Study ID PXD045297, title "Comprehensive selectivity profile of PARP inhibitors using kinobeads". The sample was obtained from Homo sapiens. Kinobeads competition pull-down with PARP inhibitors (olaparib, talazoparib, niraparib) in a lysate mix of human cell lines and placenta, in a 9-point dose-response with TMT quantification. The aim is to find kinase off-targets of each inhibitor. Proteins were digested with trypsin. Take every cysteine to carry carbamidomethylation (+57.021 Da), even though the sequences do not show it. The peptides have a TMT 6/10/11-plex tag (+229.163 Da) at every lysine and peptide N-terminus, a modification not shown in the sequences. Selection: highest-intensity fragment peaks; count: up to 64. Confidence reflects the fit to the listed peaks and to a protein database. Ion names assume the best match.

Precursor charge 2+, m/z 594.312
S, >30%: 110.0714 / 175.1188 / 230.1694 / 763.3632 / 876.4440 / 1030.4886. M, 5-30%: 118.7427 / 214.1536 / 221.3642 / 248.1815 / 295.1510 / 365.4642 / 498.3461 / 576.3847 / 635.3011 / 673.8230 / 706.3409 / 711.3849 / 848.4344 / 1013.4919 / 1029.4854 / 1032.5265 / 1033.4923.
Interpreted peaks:
imm(H) 110.0714
y1 175.1188
b6 763.3632
intact tag 230.1694
b7 876.4440
y2-NH3 295.1510
b4 635.3011
b5 706.3409
b8 1013.4919
y7 711.3849
Peptide: SCSAAGLHR
Confidence: firm
Alternatives: none
Modifications: only the fixed ones
Explained intensity: 75%
Cleavages seen: 6 of 8
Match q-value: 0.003
Organism: Homo sapiens
Observed mass: 1186.609 Da